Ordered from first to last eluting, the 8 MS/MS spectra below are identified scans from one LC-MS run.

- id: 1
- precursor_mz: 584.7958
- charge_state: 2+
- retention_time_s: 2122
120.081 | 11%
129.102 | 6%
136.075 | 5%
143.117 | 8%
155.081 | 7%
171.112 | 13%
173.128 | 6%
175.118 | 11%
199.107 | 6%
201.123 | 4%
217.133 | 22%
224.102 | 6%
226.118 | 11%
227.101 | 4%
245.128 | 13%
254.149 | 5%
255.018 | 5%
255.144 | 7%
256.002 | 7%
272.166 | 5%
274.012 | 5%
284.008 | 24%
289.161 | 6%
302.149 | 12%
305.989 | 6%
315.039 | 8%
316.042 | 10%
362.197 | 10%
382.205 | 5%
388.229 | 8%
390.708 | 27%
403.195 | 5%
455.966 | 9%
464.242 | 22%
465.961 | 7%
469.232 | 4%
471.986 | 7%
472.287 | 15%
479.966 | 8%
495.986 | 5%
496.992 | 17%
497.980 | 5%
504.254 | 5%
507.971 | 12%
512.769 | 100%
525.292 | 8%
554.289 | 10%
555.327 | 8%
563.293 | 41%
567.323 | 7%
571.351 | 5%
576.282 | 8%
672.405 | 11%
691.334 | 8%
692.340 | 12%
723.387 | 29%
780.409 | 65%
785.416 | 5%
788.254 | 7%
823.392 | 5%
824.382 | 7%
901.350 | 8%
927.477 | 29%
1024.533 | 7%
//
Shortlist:
1. [+43.0058]-TPFGPTHVNR [0.99]
Calculated monoisotopic mass: 1167.5785 Da | Bond coverage: 8 of 9
Fragment assignments:
m/z 120.081: immonium F
m/z 155.081: int. GP
m/z 171.112: int. PT-CO
m/z 175.118: y1
m/z 199.107: int. PT
m/z 217.133: int. PF-CO
m/z 224.102: b2-H2O
m/z 245.128: int. PF
m/z 289.161: y2
m/z 302.149: int. PFG
m/z 362.197: y6^2
m/z 388.229: y3
m/z 390.708: y7^2
m/z 403.195: int. FGPT
m/z 464.242: y8^2
m/z 504.254: y9-NH3^2
m/z 512.769: y9^2
m/z 525.292: y4
m/z 576.282: parent-NH3^2
m/z 723.387: y6
m/z 780.409: y7
m/z 927.477: y8
m/z 1024.533: y9

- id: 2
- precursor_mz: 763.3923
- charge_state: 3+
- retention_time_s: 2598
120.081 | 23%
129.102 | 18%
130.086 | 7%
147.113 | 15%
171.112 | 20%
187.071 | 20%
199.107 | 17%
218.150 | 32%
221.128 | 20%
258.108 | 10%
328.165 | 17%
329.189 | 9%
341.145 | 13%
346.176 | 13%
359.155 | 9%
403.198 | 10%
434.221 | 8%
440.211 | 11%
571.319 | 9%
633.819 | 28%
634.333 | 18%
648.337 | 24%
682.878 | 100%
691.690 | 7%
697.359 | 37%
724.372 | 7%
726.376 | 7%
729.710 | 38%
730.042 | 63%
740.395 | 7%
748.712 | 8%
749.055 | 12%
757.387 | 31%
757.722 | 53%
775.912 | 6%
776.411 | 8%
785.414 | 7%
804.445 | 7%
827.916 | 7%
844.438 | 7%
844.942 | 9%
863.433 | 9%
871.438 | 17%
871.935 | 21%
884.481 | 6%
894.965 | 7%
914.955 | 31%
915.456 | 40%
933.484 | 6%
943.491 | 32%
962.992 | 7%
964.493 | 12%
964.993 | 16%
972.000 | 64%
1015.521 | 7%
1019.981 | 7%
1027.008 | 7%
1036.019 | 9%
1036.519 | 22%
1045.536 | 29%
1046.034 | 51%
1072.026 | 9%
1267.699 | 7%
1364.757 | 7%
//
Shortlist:
1. TPFGPTHVNRTFEGLSLSEAK [0.99]
Calculated monoisotopic mass: 2287.1597 Da | Bond coverage: 15 of 20
Fragment assignments:
m/z 120.081: immonium F
m/z 129.102: y1-H2O
m/z 130.086: y1-NH3
m/z 147.113: y1
m/z 171.112: a2
m/z 187.071: int. EG
m/z 199.107: b2
m/z 218.150: y2
m/z 328.165: b3-H2O
m/z 346.176: b3
m/z 403.198: b4
m/z 434.221: y4
m/z 648.337: y18^3
m/z 697.359: y19^3
m/z 726.376: y13^2
m/z 729.710: y20^3
m/z 730.042: y20^3 iso1
m/z 757.387: parent-H2O^3
m/z 757.722: parent-NH3^3
m/z 775.912: y14^2
m/z 776.411: y14^2 iso1
m/z 804.445: y8
m/z 827.916: b15^2
m/z 844.438: y15^2
m/z 844.942: y15^2 iso1
m/z 871.438: b16^2
m/z 871.935: b16^2 iso1
m/z 894.965: y16^2
m/z 933.484: y9
m/z 943.491: y17^2
m/z 972.000: y18^2
m/z 1027.008: b19-H2O^2
m/z 1036.019: b19^2
m/z 1036.519: b19^2 iso1
m/z 1045.536: y19^2
m/z 1046.034: y19^2 iso1

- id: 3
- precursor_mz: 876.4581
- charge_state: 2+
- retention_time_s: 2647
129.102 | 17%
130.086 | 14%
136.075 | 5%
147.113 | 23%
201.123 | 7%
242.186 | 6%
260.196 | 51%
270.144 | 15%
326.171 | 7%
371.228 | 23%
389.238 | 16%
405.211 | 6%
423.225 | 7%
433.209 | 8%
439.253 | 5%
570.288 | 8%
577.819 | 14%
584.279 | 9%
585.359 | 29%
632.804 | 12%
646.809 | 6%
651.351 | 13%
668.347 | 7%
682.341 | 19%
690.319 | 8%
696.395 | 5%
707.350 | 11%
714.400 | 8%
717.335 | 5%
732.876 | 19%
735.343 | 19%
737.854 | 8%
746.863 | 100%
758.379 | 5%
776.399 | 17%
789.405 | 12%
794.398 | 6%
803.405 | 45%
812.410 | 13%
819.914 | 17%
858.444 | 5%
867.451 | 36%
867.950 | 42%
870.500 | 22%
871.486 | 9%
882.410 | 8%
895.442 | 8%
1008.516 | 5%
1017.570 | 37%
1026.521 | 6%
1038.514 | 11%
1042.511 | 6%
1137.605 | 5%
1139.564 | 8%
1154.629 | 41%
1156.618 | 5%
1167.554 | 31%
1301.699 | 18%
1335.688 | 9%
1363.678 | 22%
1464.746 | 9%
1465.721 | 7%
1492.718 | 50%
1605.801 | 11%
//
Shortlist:
1. LSSYFHFREPVELK [0.99]
Calculated monoisotopic mass: 1750.9043 Da | Bond coverage: 13 of 13
Fragment assignments:
m/z 129.102: y1-H2O
m/z 130.086: y1-NH3
m/z 136.075: immonium Y
m/z 147.113: y1
m/z 201.123: b2
m/z 242.186: y2-H2O
m/z 260.196: y2
m/z 270.144: b3-H2O
m/z 326.171: int. EPV
m/z 371.228: y3-H2O
m/z 389.238: y3
m/z 433.209: b4-H2O
m/z 439.253: int. PVEL
m/z 577.819: y9^2
m/z 584.279: b9^2
m/z 585.359: y5
m/z 632.804: b10^2
m/z 651.351: y10^2
m/z 682.341: b11^2
m/z 696.395: y6-H2O
m/z 707.350: a6
m/z 714.400: y6
m/z 717.335: b6-H2O
m/z 732.876: y11^2
m/z 735.343: b6
m/z 737.854: b12-H2O^2
m/z 746.863: b12^2
m/z 776.399: y12^2
m/z 794.398: b13-H2O^2
m/z 803.405: b13^2
m/z 819.914: y13^2
m/z 867.451: parent-H2O^2
m/z 867.950: parent-NH3^2
m/z 870.500: y7
m/z 882.410: b7
m/z 1017.570: y8
m/z 1038.514: b8
m/z 1137.605: y9-NH3
m/z 1139.564: a9
m/z 1154.629: y9
m/z 1167.554: b9
m/z 1301.699: y10
m/z 1335.688: a11
m/z 1363.678: b11
m/z 1492.718: b12
m/z 1605.801: b13

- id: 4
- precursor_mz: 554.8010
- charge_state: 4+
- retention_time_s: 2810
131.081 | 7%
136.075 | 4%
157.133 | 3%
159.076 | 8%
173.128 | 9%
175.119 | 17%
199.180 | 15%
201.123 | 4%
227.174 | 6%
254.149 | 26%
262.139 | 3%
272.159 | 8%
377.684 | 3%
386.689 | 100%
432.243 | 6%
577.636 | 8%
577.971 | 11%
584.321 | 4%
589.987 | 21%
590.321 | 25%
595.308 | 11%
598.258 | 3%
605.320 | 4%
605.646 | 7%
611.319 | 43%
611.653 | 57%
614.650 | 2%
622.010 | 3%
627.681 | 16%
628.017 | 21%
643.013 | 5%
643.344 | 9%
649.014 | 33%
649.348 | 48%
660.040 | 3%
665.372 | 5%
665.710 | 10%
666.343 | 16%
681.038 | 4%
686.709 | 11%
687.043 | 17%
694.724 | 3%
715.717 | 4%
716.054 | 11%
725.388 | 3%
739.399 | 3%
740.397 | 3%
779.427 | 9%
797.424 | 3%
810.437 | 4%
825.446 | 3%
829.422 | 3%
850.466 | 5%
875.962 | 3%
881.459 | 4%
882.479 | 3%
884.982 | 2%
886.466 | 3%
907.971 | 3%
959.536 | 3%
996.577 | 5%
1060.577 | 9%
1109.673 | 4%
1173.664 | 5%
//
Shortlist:
1. ASLLTSLM[+15.9949]LVKRDYRYDR [0.99]
Calculated monoisotopic mass: 2215.1783 Da | Bond coverage: 8 of 17
Fragment assignments:
m/z 131.081: a2
m/z 136.075: immonium Y
m/z 159.076: b2
m/z 175.119: y1
m/z 254.149: b3-H2O
m/z 272.159: b3
m/z 377.684: y5-H2O^2
m/z 386.689: y5^2
m/z 577.636: y13^3
m/z 577.971: y13^3 iso1
m/z 598.258: int. DYRY
m/z 611.319: y14^3
m/z 611.653: y14^3 iso1
m/z 643.013: b16^3
m/z 643.344: b16^3 iso1
m/z 649.014: y15^3
m/z 649.348: y15^3 iso1
m/z 686.709: y16^3
m/z 687.043: y16^3 iso1
m/z 715.717: y17^3
m/z 739.399: parent^3
m/z 907.971: y14-NH3^2

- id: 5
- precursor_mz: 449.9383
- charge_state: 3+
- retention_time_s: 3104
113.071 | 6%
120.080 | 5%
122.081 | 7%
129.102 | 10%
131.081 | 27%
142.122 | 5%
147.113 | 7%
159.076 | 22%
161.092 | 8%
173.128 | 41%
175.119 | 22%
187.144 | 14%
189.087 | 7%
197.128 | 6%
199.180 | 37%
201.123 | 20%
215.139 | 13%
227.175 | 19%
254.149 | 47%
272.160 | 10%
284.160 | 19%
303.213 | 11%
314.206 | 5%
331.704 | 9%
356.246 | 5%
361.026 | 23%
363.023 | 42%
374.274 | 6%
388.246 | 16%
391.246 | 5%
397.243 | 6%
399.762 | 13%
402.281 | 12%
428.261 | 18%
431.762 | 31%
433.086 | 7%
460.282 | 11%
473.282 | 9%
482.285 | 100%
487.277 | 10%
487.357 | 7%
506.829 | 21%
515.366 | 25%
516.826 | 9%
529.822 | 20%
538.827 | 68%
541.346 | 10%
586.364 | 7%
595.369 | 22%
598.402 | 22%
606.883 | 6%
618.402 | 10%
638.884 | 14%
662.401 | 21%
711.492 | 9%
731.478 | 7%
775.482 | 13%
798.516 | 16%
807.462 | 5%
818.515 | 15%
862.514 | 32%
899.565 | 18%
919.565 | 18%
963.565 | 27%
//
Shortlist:
1. ASLLTSLM[+15.9949]LVKR [0.99]
Calculated monoisotopic mass: 1346.7956 Da | Bond coverage: 11 of 11
Fragment assignments:
m/z 131.081: a2
m/z 159.076: b2
m/z 161.092: int. TS-CO
m/z 173.128: int. SL-CO
m/z 175.119: y1
m/z 187.144: int. LT-CO
m/z 189.087: int. TS
m/z 197.128: int. LT-H2O
m/z 199.180: int. LL-CO
m/z 201.123: int. SL
m/z 215.139: int. LT
m/z 227.175: int. LL
m/z 254.149: b3-H2O
m/z 272.160: b3
m/z 303.213: y2
m/z 314.206: int. SLL
m/z 331.704: y5^2
m/z 356.246: y6-CH4SO^2
m/z 388.246: y6^2
m/z 399.762: y7-CH4SO^2
m/z 402.281: y3
m/z 431.762: y7^2
m/z 473.282: y8-H2O^2
m/z 482.285: y8^2
m/z 506.829: y9-CH4SO^2
m/z 515.366: y4
m/z 529.822: y9-H2O^2
m/z 538.827: y9^2
m/z 586.364: y10-H2O^2
m/z 595.369: y10^2
m/z 598.402: y5-CH4SO
m/z 606.883: y11-CH4SO^2
m/z 638.884: y11^2
m/z 662.401: y5
m/z 775.482: y6
m/z 798.516: y7-CH4SO
m/z 862.514: y7
m/z 899.565: y8-CH4SO
m/z 963.565: y8

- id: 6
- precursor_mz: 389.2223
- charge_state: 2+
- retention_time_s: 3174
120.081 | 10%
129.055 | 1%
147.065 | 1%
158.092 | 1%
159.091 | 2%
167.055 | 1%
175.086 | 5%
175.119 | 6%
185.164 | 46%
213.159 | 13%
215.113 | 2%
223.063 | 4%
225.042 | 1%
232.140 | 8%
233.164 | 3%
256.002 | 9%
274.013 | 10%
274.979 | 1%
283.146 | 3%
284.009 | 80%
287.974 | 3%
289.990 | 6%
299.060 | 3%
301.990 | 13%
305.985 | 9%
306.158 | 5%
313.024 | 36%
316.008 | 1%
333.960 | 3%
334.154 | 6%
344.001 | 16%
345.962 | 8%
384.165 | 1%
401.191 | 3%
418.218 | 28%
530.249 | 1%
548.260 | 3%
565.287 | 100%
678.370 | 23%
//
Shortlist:
1. VLFWGR [0.99]
Calculated monoisotopic mass: 776.4333 Da | Bond coverage: 5 of 5
Fragment assignments:
m/z 120.081: immonium F
m/z 158.092: y1-NH3
m/z 159.091: immonium W
m/z 175.119: y1
m/z 185.164: a2
m/z 213.159: b2
m/z 215.113: y2-NH3
m/z 232.140: y2
m/z 283.146: y4^2
m/z 306.158: int. FW-CO
m/z 334.154: int. FW
m/z 401.191: y3-NH3
m/z 418.218: y3
m/z 548.260: y4-NH3
m/z 565.287: y4
m/z 678.370: y5

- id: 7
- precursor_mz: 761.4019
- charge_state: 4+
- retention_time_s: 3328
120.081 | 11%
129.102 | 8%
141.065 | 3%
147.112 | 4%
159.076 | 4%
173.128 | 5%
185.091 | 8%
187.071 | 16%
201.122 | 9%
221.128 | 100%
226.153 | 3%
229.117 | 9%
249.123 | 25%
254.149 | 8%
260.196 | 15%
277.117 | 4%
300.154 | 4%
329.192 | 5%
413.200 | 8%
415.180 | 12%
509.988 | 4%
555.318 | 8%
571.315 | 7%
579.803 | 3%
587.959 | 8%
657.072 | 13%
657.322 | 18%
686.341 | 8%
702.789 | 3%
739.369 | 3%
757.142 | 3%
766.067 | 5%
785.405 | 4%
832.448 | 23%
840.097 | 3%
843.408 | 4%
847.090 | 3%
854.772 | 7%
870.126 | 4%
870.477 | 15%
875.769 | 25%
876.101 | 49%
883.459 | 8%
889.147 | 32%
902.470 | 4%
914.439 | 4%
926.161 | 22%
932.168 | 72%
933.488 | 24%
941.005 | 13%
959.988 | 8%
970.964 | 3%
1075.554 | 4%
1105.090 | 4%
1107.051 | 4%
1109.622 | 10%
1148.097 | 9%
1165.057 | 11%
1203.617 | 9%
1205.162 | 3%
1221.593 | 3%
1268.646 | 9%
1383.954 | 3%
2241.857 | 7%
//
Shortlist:
1. TFEGLSLSEAKKLSSYFHFREPVELK [0.90]
Calculated monoisotopic mass: 3041.5862 Da | Bond coverage: 7 of 25
Fragment assignments:
m/z 120.081: immonium F
m/z 129.102: y1-H2O
m/z 147.112: y1
m/z 221.128: a2
m/z 249.123: b2
m/z 260.196: y2
m/z 300.154: int. EGL
m/z 757.142: parent-NH3^4
m/z 832.448: y21^3
m/z 870.126: y22^3
m/z 889.147: y23^3
m/z 932.168: y24^3
m/z 1148.097: y19^2

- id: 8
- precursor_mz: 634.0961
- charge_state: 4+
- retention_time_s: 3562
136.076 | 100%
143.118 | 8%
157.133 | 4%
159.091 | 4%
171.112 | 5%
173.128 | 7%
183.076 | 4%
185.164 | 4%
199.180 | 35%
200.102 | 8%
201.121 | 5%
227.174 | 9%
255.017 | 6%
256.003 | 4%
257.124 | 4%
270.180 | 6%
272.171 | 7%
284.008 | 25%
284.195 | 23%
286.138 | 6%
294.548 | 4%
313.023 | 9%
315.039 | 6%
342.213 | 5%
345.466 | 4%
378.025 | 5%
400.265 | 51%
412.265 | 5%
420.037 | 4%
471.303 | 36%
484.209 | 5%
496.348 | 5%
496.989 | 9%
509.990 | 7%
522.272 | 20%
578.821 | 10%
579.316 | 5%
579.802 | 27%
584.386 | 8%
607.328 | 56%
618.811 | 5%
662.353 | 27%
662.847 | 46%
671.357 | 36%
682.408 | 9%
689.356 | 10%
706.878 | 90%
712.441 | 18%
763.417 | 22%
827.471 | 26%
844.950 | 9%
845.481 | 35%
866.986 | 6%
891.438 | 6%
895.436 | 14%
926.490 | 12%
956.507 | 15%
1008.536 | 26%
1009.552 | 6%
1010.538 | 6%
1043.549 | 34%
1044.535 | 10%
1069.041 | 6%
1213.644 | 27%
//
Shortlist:
1. ILGLVADYYIAQGLSEDQLAPRK [0.99]
Calculated monoisotopic mass: 2532.3588 Da | Bond coverage: 18 of 22
Fragment assignments:
m/z 136.076: immonium Y
m/z 143.118: int. LG-CO
m/z 171.112: int. LG
m/z 173.128: int. LS-CO
m/z 199.180: a2
m/z 200.102: int. AQ
m/z 201.121: int. LS
m/z 227.174: b2
m/z 257.124: int. AQG
m/z 270.180: int. GLV
m/z 284.195: b3
m/z 286.138: int. VAD
m/z 400.265: y3
m/z 471.303: y4
m/z 496.348: b5
m/z 522.272: y9^2
m/z 578.821: y10^2
m/z 584.386: y5
m/z 607.328: y11^2
m/z 662.353: y12-H2O^2
m/z 662.847: y12-NH3^2
m/z 671.357: y12^2
m/z 682.408: b7
m/z 706.878: y13^2
m/z 712.441: y6
m/z 763.417: y14^2
m/z 827.471: y7
m/z 844.950: y15^2
m/z 845.481: b8
m/z 926.490: y16^2
m/z 956.507: y8
m/z 1008.536: b9
m/z 1043.549: y9
m/z 1069.041: y19^2
m/z 1213.644: y11

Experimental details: The sample material stems from Homo sapiens. The digest was prepared with trypsin. These are HCD spectra.